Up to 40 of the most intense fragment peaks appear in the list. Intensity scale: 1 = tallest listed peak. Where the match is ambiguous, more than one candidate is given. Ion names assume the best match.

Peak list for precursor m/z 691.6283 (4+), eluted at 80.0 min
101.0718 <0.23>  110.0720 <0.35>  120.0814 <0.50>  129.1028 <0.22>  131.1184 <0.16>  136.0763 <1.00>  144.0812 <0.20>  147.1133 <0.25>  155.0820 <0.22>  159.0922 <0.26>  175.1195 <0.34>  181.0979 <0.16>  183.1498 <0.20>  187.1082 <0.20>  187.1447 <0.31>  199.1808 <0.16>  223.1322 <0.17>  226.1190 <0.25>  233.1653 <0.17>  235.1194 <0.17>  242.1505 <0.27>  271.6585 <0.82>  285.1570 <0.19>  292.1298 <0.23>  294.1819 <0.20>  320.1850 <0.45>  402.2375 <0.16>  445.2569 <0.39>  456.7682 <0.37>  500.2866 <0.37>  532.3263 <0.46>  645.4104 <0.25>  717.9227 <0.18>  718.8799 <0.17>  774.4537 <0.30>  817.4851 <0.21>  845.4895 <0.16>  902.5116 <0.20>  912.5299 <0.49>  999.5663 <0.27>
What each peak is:
Q immonium	101.0718
Y immonium	136.0763
y1	175.1195
y8 2+	456.7682
y8	912.5299
ID: K[+114.0429]LAQQYYLVYQEPIPTAQLVQR (weak, 60%) / something unlisted (weak, 40%)
Observed mass: 2762.484 Da

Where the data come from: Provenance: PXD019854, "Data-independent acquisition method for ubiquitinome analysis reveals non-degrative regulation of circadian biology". Organism of origin: Homo sapiens. The sample: strain: U2OS; material: cells; treatment: MG132 (proteasome inhibitor); dose: 10 µM; time: 4 h; medium: DMEM with 10% fetal bovine serum; extract: diGly (K-ε-GG) antibody enrichment; fraction: pool P2. For digestion, trypsin was used. Note that the data were acquired on Q Exactive with HCD fragmentation.